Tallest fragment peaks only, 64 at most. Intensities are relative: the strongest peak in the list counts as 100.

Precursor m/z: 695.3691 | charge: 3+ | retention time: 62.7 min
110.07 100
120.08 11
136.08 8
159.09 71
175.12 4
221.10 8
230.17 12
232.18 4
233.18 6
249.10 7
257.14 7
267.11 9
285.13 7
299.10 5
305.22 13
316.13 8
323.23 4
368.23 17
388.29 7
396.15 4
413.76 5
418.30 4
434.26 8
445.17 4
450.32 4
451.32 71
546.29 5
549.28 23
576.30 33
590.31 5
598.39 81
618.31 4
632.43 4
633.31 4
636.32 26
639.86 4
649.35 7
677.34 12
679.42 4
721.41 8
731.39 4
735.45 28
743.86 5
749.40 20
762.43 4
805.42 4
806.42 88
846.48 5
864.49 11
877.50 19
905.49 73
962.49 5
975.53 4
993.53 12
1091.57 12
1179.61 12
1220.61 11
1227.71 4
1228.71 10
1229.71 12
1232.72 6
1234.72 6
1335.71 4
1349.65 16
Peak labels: 451.32 [y1] | 598.39 [y2] | 735.45 [y3] | 368.23 [y3++] | 864.49 [y4] | 993.53 [y5] | 1179.61 [y6] | 590.31 [y6++] | 1335.71 [y8] | 434.26 [b1] | 549.28 [b2] | 636.32 [b3] | 749.40 [b4] | 806.42 [b5] | 905.49 [b6] | 1091.57 [b7] | 1220.61 [b8] | 1349.65 [b9] | 743.86 [b10++] | 846.48 [y4-H2O] | 975.53 [y5-H2O] | 618.31 [b3-H2O] | 731.39 [b4-H2O] | 721.41 [a4] | 877.50 [a6] | 249.10 [int EH-H2O] | 257.14 [int HF-CO] | 267.11 [int EH] | 285.13 [int HF] | 316.13 [int WE] | 396.15 [int EEH] | 445.17 [int WEE] | 110.07 [immonium H] | 120.08 [immonium F] | 159.09 [immonium W] | 305.22 [cleaved tag]
Suggested sequence: (+304.21)-EDSLGVWEEHFK(+304.21) (high)
Formula: C83[13C]14H144N18[15N]4O28
Precursor error: -0.8 ppm
Explained intensity: 81%
Backbone bonds with an ion: 11 of 11
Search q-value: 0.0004
Protein: CLIP-associating protein 1 (CLASP1, Q7Z460)
Position in protein: 1334-1345
Organism: Homo sapiens
Neutral mass: 2083.085 Da

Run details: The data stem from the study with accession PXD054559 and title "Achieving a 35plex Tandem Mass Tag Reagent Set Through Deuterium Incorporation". The sample was obtained from Homo sapiens. enzyme=trypsin. For these spectra the fragmentation method was HCD.